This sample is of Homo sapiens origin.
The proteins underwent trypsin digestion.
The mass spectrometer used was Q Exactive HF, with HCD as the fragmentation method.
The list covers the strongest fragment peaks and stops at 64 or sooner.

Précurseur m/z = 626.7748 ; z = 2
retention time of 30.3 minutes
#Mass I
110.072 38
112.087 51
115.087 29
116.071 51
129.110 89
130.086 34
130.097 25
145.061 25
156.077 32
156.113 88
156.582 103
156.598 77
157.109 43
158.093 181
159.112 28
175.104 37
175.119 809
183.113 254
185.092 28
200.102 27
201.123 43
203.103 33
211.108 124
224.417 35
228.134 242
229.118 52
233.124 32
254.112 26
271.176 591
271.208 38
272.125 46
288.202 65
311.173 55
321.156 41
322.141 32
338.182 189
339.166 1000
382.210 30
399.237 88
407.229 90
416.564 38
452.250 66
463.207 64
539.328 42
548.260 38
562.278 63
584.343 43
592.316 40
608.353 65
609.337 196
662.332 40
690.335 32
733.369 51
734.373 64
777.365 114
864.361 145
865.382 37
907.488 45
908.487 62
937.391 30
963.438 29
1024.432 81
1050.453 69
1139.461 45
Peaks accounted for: 175.12 (y1 +R), 463.21 (y3 +C(cam)Q), 562.28 (y4 +V), 690.34 (y5 +Q), 777.37 (y6 +S), 937.39 (y7 +C(cam)), 1024.43 (y8 +S), 1139.46 (y9 +D), 229.12 (b2 +ID), 157.11 (y1-H2O), 158.09 (y1-NH3), 211.11 (b2-H2O), 201.12 (a2), 112.09 (Imm-R-NH3)
Shortlist:
#1 IDSC(cam)SQVC(cam)QR, 99%
Chemical formula: C47H81N17O19S2
Theoretical neutral mass: 1251.5336 Da
Precursor mass error: +1.1 ppm
Explained intensity: 27%
Backbone bonds with an ion: 8 of 9
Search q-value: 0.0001
Source protein: Isoform 3 of Microtubule-associated protein 4 (MAP4, P27816-3)
Species: Homo sapiens